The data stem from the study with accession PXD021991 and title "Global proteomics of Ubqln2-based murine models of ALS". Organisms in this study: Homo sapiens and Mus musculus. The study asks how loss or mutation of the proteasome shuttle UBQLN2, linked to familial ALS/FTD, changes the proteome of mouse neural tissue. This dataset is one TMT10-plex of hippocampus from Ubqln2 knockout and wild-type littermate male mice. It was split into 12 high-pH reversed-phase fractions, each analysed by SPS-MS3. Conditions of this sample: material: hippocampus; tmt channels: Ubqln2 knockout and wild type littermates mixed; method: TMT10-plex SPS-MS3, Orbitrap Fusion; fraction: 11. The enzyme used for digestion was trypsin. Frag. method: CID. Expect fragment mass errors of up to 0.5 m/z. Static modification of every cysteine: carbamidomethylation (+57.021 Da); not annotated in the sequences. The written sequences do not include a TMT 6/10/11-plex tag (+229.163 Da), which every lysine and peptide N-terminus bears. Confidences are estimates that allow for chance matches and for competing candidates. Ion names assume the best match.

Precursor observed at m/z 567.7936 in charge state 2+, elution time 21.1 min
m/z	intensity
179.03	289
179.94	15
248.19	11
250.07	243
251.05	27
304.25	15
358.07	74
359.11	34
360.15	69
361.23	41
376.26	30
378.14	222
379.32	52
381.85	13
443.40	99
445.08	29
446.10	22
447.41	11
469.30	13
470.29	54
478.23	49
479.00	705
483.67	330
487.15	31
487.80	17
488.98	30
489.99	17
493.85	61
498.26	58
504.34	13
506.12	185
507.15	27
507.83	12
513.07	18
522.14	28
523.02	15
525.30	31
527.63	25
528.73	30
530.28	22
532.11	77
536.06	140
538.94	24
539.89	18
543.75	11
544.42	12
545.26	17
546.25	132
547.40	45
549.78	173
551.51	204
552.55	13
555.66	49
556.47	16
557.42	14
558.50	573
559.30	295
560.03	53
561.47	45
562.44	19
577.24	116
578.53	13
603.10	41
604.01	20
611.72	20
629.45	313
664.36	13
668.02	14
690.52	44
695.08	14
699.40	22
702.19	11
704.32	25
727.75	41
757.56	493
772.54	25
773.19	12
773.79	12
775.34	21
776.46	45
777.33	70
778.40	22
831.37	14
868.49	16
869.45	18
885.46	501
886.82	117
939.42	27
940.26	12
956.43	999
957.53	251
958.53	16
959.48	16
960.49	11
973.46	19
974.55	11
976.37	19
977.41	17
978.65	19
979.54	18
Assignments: 956.43 b(7), 885.46 b(6), 757.56 b(5), 629.45 b(4), 179.03 y(1), 957.53 b(7) M+1, 250.07 y(2), 378.14 y(3), 506.12 y(4), 577.24 y(5), 777.33 y(7), 360.15 y(3)-18, 379.32 y(3) M+1, 939.42 b(7)-17, 507.15 y(4) M+1, 530.28 a(3), 778.40 y(7) M+1, 940.26 b(7)-17 M+1
Best hit: QSLAQQAC [confident]
Mods: only the fixed ones; Monoisotopic mass: 1133.5702 Da; Mass error: +2.2 ppm; Bonds covered: 6 of 7; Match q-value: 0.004; Protein match: E3 ubiquitin-protein ligase LRSAM1 (Lrsam1, Q80ZI6); Protein positions: 411-418; Organism: Mus musculus; Neutral mass: 1133.573 Da; Cleavage: one end was not made by the enzyme; Order not shown by the fragments: S2-L3